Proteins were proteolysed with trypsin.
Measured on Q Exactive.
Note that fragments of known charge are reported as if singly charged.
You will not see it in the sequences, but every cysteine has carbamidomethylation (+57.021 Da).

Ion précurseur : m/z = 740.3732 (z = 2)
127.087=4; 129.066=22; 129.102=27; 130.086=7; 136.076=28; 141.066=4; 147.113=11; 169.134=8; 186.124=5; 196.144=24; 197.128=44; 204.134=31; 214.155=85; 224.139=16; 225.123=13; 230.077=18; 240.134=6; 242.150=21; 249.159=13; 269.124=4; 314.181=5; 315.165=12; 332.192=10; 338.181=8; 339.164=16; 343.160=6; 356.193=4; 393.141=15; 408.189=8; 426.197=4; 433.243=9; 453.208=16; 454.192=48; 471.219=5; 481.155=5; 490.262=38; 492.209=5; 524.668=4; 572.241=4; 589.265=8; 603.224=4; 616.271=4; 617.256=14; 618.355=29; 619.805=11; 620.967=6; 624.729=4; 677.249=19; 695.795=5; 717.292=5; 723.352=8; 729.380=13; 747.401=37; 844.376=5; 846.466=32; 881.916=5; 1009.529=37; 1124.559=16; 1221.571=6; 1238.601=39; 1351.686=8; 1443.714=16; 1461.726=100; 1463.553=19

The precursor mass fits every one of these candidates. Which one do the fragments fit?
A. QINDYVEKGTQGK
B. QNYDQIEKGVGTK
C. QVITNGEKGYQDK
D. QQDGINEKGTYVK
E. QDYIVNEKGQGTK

Best fit: A
Matched fragment ions of the b and y series: 16 for A, 2 for B, 2 for C, 2 for D and 6 for E.

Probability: 0.99
Peak identities: 129.102 is y1-H2O, 130.086 is y1-NH3, 136.076 is immonium Y, 147.113 is y1, 186.124 is y2-H2O, 204.134 is y2, 214.155 is a2, 224.139 is b2-H2O, 225.123 is b2-NH3, 230.077 is int ND, 242.150 is b2, 314.181 is y3-H2O, 315.165 is y3-NH3, 332.192 is y3, 338.181 is b3-H2O, 339.164 is b3-NH3, 343.160 is int IND, 356.193 is b3, 393.141 is int NDY, 433.243 is y4, 453.208 is b4-H2O, 454.192 is b4-NH3, 471.219 is b4, 490.262 is y5, 492.209 is int NDYV, 616.271 is b5-H2O, 617.256 is b5-NH3, 618.355 is y6, 619.805 is y11++, 729.380 is y7-H2O, 747.401 is y7, 844.376 is b7-H2O, 846.466 is y8, 1009.529 is y9, 1124.559 is y10, 1221.571 is y11-NH3, 1238.601 is y11, 1351.686 is y12